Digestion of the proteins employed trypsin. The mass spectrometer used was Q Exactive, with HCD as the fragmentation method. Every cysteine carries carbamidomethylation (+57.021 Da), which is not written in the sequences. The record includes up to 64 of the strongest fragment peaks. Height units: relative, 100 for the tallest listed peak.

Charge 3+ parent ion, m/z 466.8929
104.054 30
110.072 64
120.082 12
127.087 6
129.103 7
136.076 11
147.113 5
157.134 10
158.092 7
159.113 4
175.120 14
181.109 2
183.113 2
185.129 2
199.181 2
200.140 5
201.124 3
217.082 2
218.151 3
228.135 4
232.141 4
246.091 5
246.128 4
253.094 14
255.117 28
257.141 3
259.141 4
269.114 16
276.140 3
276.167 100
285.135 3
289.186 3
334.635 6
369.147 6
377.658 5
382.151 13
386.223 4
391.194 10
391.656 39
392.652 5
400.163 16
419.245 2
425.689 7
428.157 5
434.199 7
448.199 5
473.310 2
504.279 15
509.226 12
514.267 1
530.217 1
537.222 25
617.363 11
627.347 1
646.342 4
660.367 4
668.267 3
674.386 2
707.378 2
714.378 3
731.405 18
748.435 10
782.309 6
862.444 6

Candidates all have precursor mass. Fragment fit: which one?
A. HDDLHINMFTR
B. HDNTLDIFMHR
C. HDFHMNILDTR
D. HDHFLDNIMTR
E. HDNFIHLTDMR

Option C: HDFHMNILDTR.

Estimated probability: 99%
Matched peaks: 104.054: immonium M, 110.072: immonium H, 120.082: immonium F, 158.092: y1-17, 175.120: y1, 200.140: internal-NI-28, 217.082: internal-DT, 228.135: internal-NI, 246.091: internal-MN, 253.094: b2, 257.141: internal-FH-28, 259.141: y2-17, 269.114: b4(2+), 276.167: y2, 285.135: internal-FH, 334.635: b5(2+), 382.151: b3-18, 391.194: y3, 391.656: b6(2+), 400.163: b3, 448.199: b7(2+), 504.279: y4, 509.226: a4, 530.217: internal-FHMN, 537.222: b4, 617.363: y5, 668.267: b5, 714.378: y6-17, 731.405: y6, 782.309: b6, 862.444: y7